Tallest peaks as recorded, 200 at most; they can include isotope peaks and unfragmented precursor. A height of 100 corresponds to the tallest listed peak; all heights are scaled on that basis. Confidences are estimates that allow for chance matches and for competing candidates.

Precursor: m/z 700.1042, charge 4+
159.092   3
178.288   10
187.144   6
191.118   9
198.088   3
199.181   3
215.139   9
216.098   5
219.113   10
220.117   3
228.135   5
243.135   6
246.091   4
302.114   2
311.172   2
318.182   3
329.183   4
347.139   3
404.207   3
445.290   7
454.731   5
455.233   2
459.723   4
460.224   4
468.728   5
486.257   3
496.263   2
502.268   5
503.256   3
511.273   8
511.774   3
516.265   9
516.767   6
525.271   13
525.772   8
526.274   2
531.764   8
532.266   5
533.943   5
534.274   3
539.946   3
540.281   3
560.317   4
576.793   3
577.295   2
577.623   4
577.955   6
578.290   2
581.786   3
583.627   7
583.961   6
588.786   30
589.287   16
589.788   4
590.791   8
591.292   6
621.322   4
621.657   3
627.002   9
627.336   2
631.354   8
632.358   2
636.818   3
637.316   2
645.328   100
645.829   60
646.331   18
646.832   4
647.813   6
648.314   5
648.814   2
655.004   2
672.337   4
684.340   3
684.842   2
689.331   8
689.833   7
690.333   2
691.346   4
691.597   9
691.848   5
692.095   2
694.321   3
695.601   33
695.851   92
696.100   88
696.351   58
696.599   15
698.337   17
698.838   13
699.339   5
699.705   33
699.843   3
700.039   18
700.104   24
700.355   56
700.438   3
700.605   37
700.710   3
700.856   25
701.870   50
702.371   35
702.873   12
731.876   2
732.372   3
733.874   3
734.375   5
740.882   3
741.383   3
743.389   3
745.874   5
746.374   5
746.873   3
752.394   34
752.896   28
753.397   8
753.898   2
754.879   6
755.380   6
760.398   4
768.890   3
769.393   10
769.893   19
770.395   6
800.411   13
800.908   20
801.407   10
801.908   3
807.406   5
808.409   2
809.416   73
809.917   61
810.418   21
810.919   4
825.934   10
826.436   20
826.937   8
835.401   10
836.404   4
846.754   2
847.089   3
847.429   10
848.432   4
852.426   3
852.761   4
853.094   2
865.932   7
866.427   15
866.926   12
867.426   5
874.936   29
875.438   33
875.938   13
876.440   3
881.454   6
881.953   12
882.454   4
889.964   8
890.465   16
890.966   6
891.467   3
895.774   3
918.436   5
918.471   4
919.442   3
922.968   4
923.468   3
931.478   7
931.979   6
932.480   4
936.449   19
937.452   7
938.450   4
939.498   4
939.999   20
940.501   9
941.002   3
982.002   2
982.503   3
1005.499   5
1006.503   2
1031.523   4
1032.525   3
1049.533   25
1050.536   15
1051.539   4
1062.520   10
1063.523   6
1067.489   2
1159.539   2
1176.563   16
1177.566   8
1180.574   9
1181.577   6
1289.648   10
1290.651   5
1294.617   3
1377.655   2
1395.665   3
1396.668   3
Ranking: {"IEKDWYTLMNTIINGSASEADAARK": "near certain, 99%"}
Modified residues: none
Chemical formula: C121H193N33O41S
Share of listed intensity explained: 81%
Bonds covered: 19 of 24
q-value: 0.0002
Taxon: Escherichia coli
Ion assignments: 159.092: immonium W; 198.088: NT-H2O internal; 215.139: a2; 216.098: NT internal; 228.135: IN internal; 243.135: b2; 246.091: MN internal; 302.114: DW internal; 311.172: NTI-H2O internal; 329.183: NTI internal; 347.139: MNT internal; 445.290: y4; 459.723: b7-H2O^2; 460.224: TLMN internal; 468.728: b7^2; 486.257: b4; 503.256: y10^2; 516.265: b8-H2O^2; 516.767: b8-H2O^2+i; 525.271: b8^2; 525.772: b8^2+i; 526.274: b8^2+2i; 531.764: y11^2; 532.266: y11^2+i; 539.946: y16^3; 540.281: y16^3+i; 560.317: y5; 581.786: b9-H2O^2; 583.627: y17^3; 583.961: y17^3+i; 588.786: y12^2; 589.287: y12^2+i; 589.788: y12^2+2i; 590.791: b9^2; 591.292: b9^2+i; 621.322: y18^3; 621.657: y18^3+i; 631.354: y6; 632.358: y6+i; 636.818: y13-NH3^2; 637.316: y13-NH3^2+i; 645.328: y13^2; 645.829: y13^2+i; 646.331: y13^2+2i; 646.832: y13^2+3i; 647.813: b10^2; 648.314: b10^2+i; 648.814: b10^2+2i; 655.004: y19^3; 672.337: b5; 689.331: b11-H2O^2; 689.833: b11-H2O^2+i; 690.333: b11-H2O^2+2i; 695.601: parent-H2O^4; 695.851: parent-NH3^4; 696.100: parent-NH3^4+i; 696.351: parent-NH3^4+2i; 696.599: parent-NH3^4+3i; 698.337: b11^2; 698.838: b11^2+i; 699.339: b11^2+2i; 699.843: b11^2+3i; 700.104: parent^4; 700.355: parent^4+i; 700.605: parent^4+2i; 700.856: parent^4+3i; 701.870: y14^2; 702.371: y14^2+i; 702.873: y14^2+2i; 743.389: y15-H2O^2; 745.874: b12-H2O^2; 746.374: b12-H2O^2+i; 746.873: b12-H2O^2+2i; 752.394: y15^2; 752.896: y15^2+i; 753.397: y15^2+2i; 753.898: y15^2+3i; 754.879: b12^2; 755.380: b12^2+i; 760.398: y7; 800.411: y16-H2O^2; 800.908: y16-NH3^2; 801.407: y16-NH3^2+i; 801.908: y16-NH3^2+2i; 807.406: a6; 808.409: a6+i; 809.416: y16^2; 809.917: y16^2+i; 810.418: y16^2+2i; 810.919: y16^2+3i; 835.401: b6; 836.404: b6+i; 847.429: y8; 848.432: y8+i; 852.426: y23^3; 852.761: y23^3+i; 853.094: y23^3+2i; 865.932: y17-H2O^2; 866.427: y17-NH3^2; 866.926: y17-NH3^2+i; 867.426: y17-NH3^2+2i; 874.936: y17^2; 875.438: y17^2+i; 875.938: y17^2+2i; 876.440: y17^2+3i; 918.436: b7-H2O; 918.471: y9; 919.442: b7-H2O+i; 922.968: y18-NH3^2; 923.468: y18-NH3^2+i; 931.478: y18^2; 931.979: y18^2+i; 932.480: y18^2+2i; 936.449: b7; 937.452: b7+i; 938.450: b7+2i; 982.002: y19^2; 982.503: y19^2+i; 1005.499: y10; 1006.503: y10+i; 1031.523: b8-H2O; 1032.525: b8-H2O+i; 1049.533: b8; 1050.536: b8+i; 1051.539: b8+2i; 1062.520: y11; 1063.523: y11+i; 1159.539: y12-NH3; 1176.563: y12; 1177.566: y12+i; 1180.574: b9; 1181.577: b9+i; 1289.648: y13; 1290.651: y13+i; 1294.617: b10; 1377.655: b11-H2O; 1395.665: b11; 1396.668: b11+i

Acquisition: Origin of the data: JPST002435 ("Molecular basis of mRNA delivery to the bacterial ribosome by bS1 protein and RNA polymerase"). The biological material was derived from Escherichia coli. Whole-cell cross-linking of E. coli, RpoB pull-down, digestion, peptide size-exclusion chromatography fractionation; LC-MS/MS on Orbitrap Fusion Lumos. Sample details: fraction: peptide SEC fraction 8. Digest: trypsin. Measured on Orbitrap Fusion Lumos (HCD).